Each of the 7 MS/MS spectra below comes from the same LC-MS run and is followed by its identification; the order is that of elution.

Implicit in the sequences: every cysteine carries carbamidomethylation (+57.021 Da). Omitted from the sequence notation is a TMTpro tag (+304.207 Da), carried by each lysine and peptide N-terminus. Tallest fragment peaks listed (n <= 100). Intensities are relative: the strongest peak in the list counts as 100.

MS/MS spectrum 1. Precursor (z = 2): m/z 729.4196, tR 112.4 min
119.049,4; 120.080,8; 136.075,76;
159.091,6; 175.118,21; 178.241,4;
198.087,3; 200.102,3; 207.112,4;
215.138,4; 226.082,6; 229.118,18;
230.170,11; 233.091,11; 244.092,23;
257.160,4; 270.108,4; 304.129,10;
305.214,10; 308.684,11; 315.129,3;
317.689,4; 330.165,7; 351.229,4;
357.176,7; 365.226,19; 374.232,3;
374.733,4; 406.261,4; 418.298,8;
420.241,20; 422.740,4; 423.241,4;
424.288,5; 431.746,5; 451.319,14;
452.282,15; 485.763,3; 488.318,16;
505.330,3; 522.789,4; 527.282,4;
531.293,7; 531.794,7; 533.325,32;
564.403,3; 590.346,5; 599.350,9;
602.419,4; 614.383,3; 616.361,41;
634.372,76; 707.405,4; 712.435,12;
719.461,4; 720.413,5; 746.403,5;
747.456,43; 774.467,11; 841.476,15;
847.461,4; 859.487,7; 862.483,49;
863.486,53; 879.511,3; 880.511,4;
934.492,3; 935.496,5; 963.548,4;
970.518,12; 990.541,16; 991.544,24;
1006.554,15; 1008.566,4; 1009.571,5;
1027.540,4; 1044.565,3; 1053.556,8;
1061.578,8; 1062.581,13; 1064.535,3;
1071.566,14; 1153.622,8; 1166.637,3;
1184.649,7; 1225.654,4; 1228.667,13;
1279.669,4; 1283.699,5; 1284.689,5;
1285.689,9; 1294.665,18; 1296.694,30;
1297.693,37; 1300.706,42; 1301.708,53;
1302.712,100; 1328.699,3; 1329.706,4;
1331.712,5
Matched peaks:
175.118 → y1
488.318 → y4
841.476 → b4
1006.554 → y8
452.282 → b1
1071.566 → b6
970.518 → b5
712.435 → b3
305.214 → cleaved tag
599.350 → b2
120.080 → imm F
1053.556 → b6-H2O
1184.649 → b7
859.487 → y7
746.403 → y6
424.288 → a1
720.413 → prec-H2O²⁺
257.160 → y2-NH3
1166.637 → b7-H2O
Candidates, best first:
1) FFLEETLVR, 90%
Molecular formula: C63[13C]7H109N13[15N]2O18
Error: -0.3 ppm

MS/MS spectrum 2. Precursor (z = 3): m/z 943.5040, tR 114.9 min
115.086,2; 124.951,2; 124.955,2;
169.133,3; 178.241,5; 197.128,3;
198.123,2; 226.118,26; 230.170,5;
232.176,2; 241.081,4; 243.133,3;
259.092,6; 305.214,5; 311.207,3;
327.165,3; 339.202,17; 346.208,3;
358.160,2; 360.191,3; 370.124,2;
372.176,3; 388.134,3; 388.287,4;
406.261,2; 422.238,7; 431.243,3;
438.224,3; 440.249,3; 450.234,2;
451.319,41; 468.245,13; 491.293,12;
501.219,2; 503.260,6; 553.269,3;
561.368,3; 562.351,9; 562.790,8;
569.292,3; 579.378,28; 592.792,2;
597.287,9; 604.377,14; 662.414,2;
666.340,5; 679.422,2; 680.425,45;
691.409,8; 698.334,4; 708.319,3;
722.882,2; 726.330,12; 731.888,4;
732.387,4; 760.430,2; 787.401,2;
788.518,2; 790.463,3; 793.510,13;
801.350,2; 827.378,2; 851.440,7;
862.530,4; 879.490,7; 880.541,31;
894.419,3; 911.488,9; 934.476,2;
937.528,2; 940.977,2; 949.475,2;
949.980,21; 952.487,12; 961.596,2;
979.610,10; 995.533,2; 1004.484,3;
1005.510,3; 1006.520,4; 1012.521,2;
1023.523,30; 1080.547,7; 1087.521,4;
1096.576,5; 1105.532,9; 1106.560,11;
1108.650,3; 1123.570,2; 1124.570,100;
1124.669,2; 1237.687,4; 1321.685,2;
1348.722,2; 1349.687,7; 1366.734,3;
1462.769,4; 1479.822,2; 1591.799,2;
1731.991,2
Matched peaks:
1124.570 → b7
680.425 → y3
451.319 → y1
880.541 → y5
1023.523 → b6
579.378 → y2
226.118 → PQ internal
339.202 → PQI internal
604.377 → b2
468.245 → PQIE internal
793.510 → y4
726.330 → PQIEEE internal
952.487 → b5
491.293 → b1
1106.560 → b7-H2O
979.610 → y6
597.287 → PQIEE internal
562.351 → y2-NH3
691.409 → b3
1349.687 → b9
851.440 → b4
259.092 → EE internal
1096.576 → a7
305.214 → cleaved tag
241.081 → EE-H2O internal
862.530 → y5-H2O
1462.769 → b10
1006.520 → b6-H2O isotope
1237.687 → y8
1005.510 → b6-H2O
243.133 → IE internal
1366.734 → y9
327.165 → TPQ internal
440.249 → TPQI internal
372.176 → IEE internal
388.134 → EEE internal
1108.650 → y7
561.368 → y2-H2O
934.476 → b5-H2O
501.219 → IEEE internal
198.123 → PQ-CO internal
1591.799 → b11
995.533 → a6
1479.822 → y10
370.124 → EEE-H2O internal
1348.722 → y9-H2O
662.414 → y3-H2O
1321.685 → a9
961.596 → y6-H2O
358.160 → EEV internal
Candidates, best first:
1) WLSCTATPQIEEEVSLTQK, 99%
Molecular formula: C112[13C]14H204N26[15N]4O40S
Error: -0.7 ppm

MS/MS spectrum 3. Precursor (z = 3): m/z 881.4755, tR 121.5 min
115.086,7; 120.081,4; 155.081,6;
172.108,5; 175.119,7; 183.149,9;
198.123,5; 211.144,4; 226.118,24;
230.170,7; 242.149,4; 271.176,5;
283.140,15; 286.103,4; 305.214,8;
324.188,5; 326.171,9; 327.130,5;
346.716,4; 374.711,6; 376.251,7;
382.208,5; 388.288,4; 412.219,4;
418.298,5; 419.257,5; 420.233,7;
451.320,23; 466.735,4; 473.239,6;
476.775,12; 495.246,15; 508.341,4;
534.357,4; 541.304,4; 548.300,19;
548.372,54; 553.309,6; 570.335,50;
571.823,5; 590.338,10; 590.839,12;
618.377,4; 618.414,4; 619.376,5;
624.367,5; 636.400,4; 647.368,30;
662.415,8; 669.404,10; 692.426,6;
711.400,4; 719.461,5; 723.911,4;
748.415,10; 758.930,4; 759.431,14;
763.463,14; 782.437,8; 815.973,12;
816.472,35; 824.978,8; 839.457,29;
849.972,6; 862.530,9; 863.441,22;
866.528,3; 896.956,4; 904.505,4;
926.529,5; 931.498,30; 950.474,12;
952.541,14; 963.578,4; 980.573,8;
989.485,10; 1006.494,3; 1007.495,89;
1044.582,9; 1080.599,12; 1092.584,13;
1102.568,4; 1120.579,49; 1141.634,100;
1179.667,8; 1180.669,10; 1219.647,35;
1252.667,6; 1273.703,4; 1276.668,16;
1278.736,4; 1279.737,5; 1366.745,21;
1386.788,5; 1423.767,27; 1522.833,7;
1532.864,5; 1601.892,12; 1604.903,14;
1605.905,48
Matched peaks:
1141.634 → y10
1007.495 → b7
570.335 → y5
1120.579 → b8
816.472 → y7
1219.647 → b9
931.498 → y8
647.368 → b3
1423.767 → y13
226.118 → PQ internal
863.441 → b5
1366.745 → y12
548.300 → b2
1276.668 → b10
283.140 → GPQ internal
1092.584 → a8
950.474 → b6
989.485 → b7-H2O
748.415 → b4
669.404 → y6
326.171 → PID internal
1044.582 → y9
183.149 → PI-CO internal
305.214 → cleaved tag
1522.833 → y14
175.119 → y1
553.309 → y5-NH3
473.239 → PIDF internal
155.081 → GP internal
1252.667 → y11-NH3
382.208 → VGPQ internal
419.257 → b1
619.376 → a3
271.176 → y2-NH3
198.123 → PQ-CO internal
120.081 → imm F
211.144 → PI internal
1102.568 → b8-H2O
Candidates, best first:
1) NEVTDSGIVGPQPIDFVPNALR, 99%
Molecular formula: C111[13C]7H189N29[15N]2O37
Error: +0.4 ppm

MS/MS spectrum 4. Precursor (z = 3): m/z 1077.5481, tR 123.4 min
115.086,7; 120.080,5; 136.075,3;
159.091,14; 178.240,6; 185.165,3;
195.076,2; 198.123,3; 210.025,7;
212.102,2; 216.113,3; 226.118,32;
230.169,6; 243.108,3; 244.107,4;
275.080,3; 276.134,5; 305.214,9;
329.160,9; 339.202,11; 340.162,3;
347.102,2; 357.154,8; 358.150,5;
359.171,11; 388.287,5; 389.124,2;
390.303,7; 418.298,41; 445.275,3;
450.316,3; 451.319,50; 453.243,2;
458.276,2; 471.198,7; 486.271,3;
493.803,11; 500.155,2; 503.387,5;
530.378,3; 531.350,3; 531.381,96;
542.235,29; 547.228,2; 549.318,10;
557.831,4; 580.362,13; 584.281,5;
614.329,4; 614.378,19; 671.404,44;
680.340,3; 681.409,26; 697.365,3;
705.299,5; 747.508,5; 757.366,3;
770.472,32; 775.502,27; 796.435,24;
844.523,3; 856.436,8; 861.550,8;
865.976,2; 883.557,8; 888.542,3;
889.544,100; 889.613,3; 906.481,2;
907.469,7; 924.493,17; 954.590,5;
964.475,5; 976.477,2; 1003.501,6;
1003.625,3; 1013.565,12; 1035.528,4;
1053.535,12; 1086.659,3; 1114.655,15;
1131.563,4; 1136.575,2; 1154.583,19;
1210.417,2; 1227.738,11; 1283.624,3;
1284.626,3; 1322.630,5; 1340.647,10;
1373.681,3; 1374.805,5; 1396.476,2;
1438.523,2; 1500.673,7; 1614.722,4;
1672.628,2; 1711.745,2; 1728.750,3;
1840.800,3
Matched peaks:
889.544 → b5
531.381 → b2
451.319 → y1
418.298 → b1
226.118 → PQ internal
775.502 → b4
681.409 → y3
796.435 → y4
1154.583 → y7
924.493 → y5
1114.655 → b7
580.362 → y2
1053.535 → y6
339.202 → PQL internal
359.171 → PFN internal
1227.738 → b8
1340.647 → y9
305.214 → cleaved tag
357.154 → QNN internal
861.550 → a5
907.469 → y5-NH3
1500.673 → y10
390.303 → a1
503.387 → a2
276.134 → FQ internal
747.508 → a4
1322.630 → y9-H2O
120.080 → imm F
1374.805 → b9
584.281 → PFNPQ internal
1035.528 → y6-H2O
1614.722 → y11
614.329 → PQLFQ internal
486.271 → PQLF internal
198.123 → PQ-CO internal
243.108 → QN internal
1728.750 → y12
340.162 → NPQ internal
275.080 → NC internal
1284.626 → y8 isotope
1283.624 → y8
1086.659 → a7
697.365 → PFNPQL internal
906.481 → y5-H2O
1136.575 → y7-H2O
1711.745 → y12-NH3
347.102 → CGE internal
212.102 → NP internal
453.243 → NPQL internal
389.124 → NNC internal
Candidates, best first:
1) LLPFNPQLFQNNCGETEQDTEK, 99%
Molecular formula: C129[13C]14H222N32[15N]4O46S
Error: +0.4 ppm

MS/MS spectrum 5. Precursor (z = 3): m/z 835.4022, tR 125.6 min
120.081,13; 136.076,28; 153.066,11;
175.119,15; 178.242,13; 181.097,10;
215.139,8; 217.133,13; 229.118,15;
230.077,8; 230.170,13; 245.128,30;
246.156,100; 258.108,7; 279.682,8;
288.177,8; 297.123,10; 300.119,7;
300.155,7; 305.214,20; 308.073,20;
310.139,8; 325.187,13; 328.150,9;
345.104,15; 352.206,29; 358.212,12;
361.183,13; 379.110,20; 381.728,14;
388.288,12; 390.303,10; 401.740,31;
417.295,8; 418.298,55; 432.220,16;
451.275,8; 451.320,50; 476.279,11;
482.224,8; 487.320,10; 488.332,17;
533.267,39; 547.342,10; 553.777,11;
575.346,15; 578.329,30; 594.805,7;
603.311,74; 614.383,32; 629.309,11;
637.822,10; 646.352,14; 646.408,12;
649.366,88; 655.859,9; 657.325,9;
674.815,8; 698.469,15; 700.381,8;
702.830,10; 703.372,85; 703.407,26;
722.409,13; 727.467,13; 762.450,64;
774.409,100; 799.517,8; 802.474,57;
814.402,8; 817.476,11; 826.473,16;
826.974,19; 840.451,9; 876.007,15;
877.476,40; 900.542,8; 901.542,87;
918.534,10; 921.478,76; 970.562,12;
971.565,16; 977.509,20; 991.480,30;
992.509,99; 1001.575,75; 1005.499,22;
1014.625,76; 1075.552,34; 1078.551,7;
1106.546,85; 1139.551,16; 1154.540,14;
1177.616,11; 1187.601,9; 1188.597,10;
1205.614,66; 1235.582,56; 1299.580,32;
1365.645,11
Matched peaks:
246.156 → y2
774.409 → y8
992.509 → b6
649.366 → b3
703.372 → y7
1106.546 → b7
921.478 → y9
1205.614 → b8
762.450 → b4
1235.582 → y12-CH4SO
418.298 → b1
877.476 → b5
533.267 → y5
1075.552 → y11-CH4SO
1299.580 → y12
578.329 → b2
379.110 → CM(+15.99)A internal
305.214 → cleaved tag
308.073 → CM(+15.99) internal
1139.551 → y11
432.220 → y4
229.118 → LD internal
175.119 → y1
345.104 → DDN internal
646.352 → y6
120.081 → imm F
361.183 → y3
1365.645 → b9
1177.616 → a8
390.303 → a1
1188.597 → b8-NH3
181.097 → y3²⁺
1187.601 → b8-H2O
215.139 → LT internal
230.077 → DN internal
258.108 → ADA internal
1078.551 → a7
300.155 → ALD internal
Candidates, best first:
1) ICALDDNVCM(+15.99)AFAGLTADAR, 99%
Molecular formula: C98[13C]7H171N27[15N]2O35S3
Error: +0.7 ppm

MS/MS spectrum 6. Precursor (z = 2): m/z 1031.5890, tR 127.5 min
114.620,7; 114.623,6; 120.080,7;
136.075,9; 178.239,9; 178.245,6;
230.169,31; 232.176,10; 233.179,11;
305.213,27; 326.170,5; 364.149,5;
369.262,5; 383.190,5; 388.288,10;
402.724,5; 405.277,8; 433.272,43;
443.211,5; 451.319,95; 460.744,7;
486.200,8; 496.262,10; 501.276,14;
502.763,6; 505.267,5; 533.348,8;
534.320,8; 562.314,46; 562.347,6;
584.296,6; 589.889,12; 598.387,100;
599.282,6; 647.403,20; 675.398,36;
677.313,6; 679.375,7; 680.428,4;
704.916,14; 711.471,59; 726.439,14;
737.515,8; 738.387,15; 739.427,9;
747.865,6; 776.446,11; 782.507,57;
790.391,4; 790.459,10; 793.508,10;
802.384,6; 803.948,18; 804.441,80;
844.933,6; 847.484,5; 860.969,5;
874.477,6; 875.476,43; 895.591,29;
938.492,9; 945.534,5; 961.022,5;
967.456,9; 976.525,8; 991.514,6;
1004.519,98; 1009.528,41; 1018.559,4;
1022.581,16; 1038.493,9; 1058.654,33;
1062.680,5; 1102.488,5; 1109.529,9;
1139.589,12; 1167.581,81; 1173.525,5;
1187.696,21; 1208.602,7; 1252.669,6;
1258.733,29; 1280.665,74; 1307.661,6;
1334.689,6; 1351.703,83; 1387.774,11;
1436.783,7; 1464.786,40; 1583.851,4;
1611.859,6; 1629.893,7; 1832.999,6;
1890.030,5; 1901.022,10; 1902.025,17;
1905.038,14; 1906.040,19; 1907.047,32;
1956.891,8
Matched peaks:
598.387 → y2
1004.519 → b6
451.319 → y1
1351.703 → b9
1167.581 → b7
804.441 → b4
1280.665 → b8
711.471 → y3
782.507 → y4
562.314 → b2
433.272 → b1
875.476 → b5
1464.786 → b10
675.398 → b3
1058.654 → y6
895.591 → y5
1258.733 → y8
305.213 → cleaved tag
1187.696 → y7
647.403 → a3
1022.581 → prec-H2O²⁺
1139.589 → a7
776.446 → a4
1387.774 → y9
136.075 → imm Y
976.525 → a6
534.320 → a2
405.277 → a1
1436.783 → a10
1629.893 → y11
120.080 → imm F
1252.669 → a8
1611.859 → b11
364.149 → AEY internal
443.211 → ELEA internal
847.484 → a5
1583.851 → a11
Candidates, best first:
1) QELEAEYLAIFK, 99%
Molecular formula: C84[13C]14H154N16[15N]4O27
Error: -0.4 ppm

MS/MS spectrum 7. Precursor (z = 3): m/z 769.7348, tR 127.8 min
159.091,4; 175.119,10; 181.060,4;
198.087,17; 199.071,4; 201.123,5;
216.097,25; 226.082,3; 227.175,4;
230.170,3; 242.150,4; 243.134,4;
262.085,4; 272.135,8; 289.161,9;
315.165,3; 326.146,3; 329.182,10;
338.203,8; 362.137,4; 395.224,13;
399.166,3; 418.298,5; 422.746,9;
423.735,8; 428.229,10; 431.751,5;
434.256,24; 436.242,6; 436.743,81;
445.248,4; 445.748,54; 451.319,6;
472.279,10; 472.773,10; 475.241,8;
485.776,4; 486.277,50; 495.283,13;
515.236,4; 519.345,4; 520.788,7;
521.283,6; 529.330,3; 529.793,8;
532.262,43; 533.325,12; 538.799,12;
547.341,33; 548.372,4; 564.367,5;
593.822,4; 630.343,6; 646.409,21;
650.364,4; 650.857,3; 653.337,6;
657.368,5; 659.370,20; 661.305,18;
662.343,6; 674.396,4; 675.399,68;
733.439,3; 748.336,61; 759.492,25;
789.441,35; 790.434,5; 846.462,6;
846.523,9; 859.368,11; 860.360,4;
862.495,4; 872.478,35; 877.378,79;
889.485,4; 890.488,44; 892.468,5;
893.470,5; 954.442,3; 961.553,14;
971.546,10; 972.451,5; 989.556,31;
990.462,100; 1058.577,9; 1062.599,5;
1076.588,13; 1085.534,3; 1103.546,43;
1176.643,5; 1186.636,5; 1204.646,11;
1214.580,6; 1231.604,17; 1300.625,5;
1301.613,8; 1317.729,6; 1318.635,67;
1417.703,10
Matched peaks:
990.462 → y8
877.378 → y7
675.399 → b3
1318.635 → y11
748.336 → y6
890.488 → b5
532.262 → y4
1103.546 → y9
789.441 → b4
872.478 → b5-H2O
547.341 → b2
989.556 → b6
216.097 → NT internal
434.256 → b1
661.305 → y5
198.087 → NT-H2O internal
1231.604 → y10
1076.588 → b7
859.368 → y7-H2O
1204.646 → b8
175.119 → y1
971.546 → b6-H2O
1417.703 → y12
329.182 → SQL internal
289.161 → y2
1058.577 → b7-H2O
1301.613 → y11-NH3
475.241 → y3
272.135 → y2-NH3
1214.580 → y10-NH3
1317.729 → b9
1186.636 → b8-H2O
972.451 → y8-H2O
1300.625 → y11-H2O
201.123 → TV internal
515.236 → y4-NH3
862.495 → a5
242.150 → LQ internal
159.091 → imm W
243.134 → LE internal
519.345 → a2
227.175 → LL internal
1085.534 → y9-H2O
529.330 → b2-H2O
315.165 → NTV internal
Candidates, best first:
1) ELQNTVSQLLESEGWNR, 99%
Molecular formula: C93[13C]7H160N26[15N]2O34
Error: -0.1 ppm

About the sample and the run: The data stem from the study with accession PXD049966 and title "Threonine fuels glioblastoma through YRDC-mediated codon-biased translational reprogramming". The material is from Homo sapiens. Experimental condition: strain: GSC456; material: glioblastoma stem cells; health: glioblastoma; fraction: 04. Protein cleavage by trypsin. The fragmentation method was HCD, and the measurements were made on Orbitrap Fusion Lumos.